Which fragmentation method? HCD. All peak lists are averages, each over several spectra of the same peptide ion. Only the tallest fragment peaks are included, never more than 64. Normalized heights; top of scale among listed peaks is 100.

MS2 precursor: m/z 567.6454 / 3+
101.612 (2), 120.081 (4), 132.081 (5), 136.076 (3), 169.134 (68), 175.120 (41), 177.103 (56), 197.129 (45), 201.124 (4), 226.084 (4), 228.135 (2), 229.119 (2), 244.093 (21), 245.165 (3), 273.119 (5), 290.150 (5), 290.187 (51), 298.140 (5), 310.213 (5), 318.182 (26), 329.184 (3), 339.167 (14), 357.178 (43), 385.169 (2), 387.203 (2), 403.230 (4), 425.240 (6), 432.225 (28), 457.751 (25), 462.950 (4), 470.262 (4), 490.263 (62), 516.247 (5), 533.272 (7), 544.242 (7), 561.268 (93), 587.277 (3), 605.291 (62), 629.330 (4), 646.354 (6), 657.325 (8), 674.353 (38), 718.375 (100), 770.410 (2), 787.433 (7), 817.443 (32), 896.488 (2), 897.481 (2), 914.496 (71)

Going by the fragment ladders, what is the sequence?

With a charge of 3+, the precursor at m/z 567.6454 amounts to 1699.914 Da as a neutral molecule.

y series | from C-terminus | start H2O + H+ (19.018):
y1 175.120: +156.102 = R
y2 290.150: +115.030 = D
y3 403.230: +113.080 = L/I
y4 490.263: +87.033 = S
y5 605.291: +115.028 = D
y6 718.375: +113.084 = L/I
y7 817.443: +99.068 = V
y8 914.496: +97.053 = P
Delta mass, final y ion to intact peptide (MH+): 786.43 = a gap that this step does not resolve

Series: b; read from: N-terminus; start: a proton (1.007):
b(n) 318.182: +317.175 = a gap that this step does not resolve
b(n) 432.225: +114.043 = N
b(n) 561.268: +129.043 = E
b(n) 674.353: +113.085 = L/I
b(n) 787.433: +113.080 = L/I

Result: [317.175]NELLPVLDSLDR, incomplete where a mass is shown. L is written for L/I.

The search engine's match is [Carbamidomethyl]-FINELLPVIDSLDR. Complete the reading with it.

[Carbamidomethyl]-FI weighs 317.174, for the gap of 317.175.
Calculated mass 1699.914 Da; observed 1699.914 Da.

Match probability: 99%
Assignments: [(120.081, "imm. F"), (169.134, "internal PV-CO"), (175.120, "y1+"), (177.103, "a1+"), (197.129, "internal PV"), (201.124, "internal SL"), (226.084, "internal NE-H2O"), (228.135, "internal IN"), (229.119, "internal ID"), (244.093, "internal NE"), (273.119, "y2-NH3+"), (290.150, "y2+"), (290.187, "a2+"), (310.213, "internal LPV"), (318.182, "b2+"), (339.167, "internal INE-H2O"), (357.178, "internal INE"), (403.230, "y3+"), (425.240, "internal PVID"), (432.225, "b3+"), (457.751, "y8++"), (470.262, "internal INEL"), (490.263, "y4+"), (533.272, "a4+"), (544.242, "b4-NH3+"), (561.268, "b4+"), (587.277, "y5-H2O+"), (605.291, "y5+"), (646.354, "a5+"), (657.325, "b5-NH3+"), (674.353, "b5+"), (718.375, "y6+"), (770.410, "b6-NH3+"), (787.433, "b6+"), (817.443, "y7+"), (896.488, "y8-H2O+"), (897.481, "y8-H2O+ isotope"), (914.496, "y8+")]